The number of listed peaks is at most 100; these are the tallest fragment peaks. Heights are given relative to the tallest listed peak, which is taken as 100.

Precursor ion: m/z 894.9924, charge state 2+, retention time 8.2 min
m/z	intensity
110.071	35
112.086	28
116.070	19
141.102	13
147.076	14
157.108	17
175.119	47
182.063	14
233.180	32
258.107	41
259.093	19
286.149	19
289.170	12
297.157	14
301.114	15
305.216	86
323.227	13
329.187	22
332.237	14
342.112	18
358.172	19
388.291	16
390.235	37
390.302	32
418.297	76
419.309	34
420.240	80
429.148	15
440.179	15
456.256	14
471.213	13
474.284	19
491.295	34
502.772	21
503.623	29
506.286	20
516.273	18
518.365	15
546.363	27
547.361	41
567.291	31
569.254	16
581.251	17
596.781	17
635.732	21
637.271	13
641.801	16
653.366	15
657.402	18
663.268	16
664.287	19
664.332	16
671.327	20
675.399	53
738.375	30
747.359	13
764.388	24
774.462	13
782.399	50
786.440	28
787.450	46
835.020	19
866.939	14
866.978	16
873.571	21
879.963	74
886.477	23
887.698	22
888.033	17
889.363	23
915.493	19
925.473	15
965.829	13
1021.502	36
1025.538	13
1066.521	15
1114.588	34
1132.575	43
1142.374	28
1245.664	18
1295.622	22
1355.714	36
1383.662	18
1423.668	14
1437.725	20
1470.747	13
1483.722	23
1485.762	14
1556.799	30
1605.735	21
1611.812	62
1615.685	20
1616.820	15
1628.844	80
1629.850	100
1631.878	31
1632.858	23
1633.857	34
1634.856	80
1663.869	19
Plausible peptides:
- (+304.21)-LQEAQEELAGLQR (prob. 99%)
Molecular formula: C70[13C]7H130N20[15N]2O26; Calculated monoisotopic mass: 1787.9702 Da; Mass error: +0.0 ppm; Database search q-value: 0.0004; Neutral mass: 1787.970 Da; Order not fixed by the main ion series: A4-Q5, A9-Q12
Peak annotations: immonium R-NH3 = 112.09 | y1-H2O = 157.11 | y1 = 175.12 | y2-NH3 = 286.15 | intact tag = 305.22 | a1 = 390.30 | b1 = 418.30 | y4-NH3 = 456.26 | a2 = 518.37 | b2 = 546.36 | y6 = 657.40 | b3 = 675.40 | y7 = 786.44 | precursor-NH3(2+) = 886.48 | y8 = 915.49 | y9-H2O = 1025.54 | y10 = 1114.59 | b7 = 1132.58 | b8 = 1245.66 | b10-H2O = 1355.71

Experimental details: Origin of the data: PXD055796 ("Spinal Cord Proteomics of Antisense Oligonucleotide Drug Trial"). This one is from Homo sapiens. Recorded for this sample: run type: fraction series; material: spinal cord tissue; extract: high-pH reversed-phase peptide fraction; fraction: 55. Protease for the digest: trypsin. The instrument in this experiment was Orbitrap Astral; ions were fragmented by HCD.